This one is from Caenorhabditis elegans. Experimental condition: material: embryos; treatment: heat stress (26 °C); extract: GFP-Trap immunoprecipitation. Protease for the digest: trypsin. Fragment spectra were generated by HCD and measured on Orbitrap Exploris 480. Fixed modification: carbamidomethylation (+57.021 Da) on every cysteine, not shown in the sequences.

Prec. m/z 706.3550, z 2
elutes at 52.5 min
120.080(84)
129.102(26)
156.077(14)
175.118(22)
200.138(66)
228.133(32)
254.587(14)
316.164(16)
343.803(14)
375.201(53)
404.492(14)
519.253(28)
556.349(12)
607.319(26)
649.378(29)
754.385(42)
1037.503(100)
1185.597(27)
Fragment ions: y9 = 1037.503; imm. F = 120.080; a2 = 200.138; b3 = 375.201; y6 = 754.385; b2 = 228.133; y9++ = 519.253; y5 = 607.319; y1 = 175.118; FPA internal = 316.164
Proposed peptide: NLFPADFPYATR - 90%
Mods: none | Precursor error: +1.6 ppm | Intensity explained: 76% | Bonds covered: 5 of 11 | Source protein: polyribonucleotide nucleotidyltransferase (pnpt-1, Q965N3) | Location: 436-447 | Organism: Caenorhabditis elegans | Observed mass: 1410.695 Da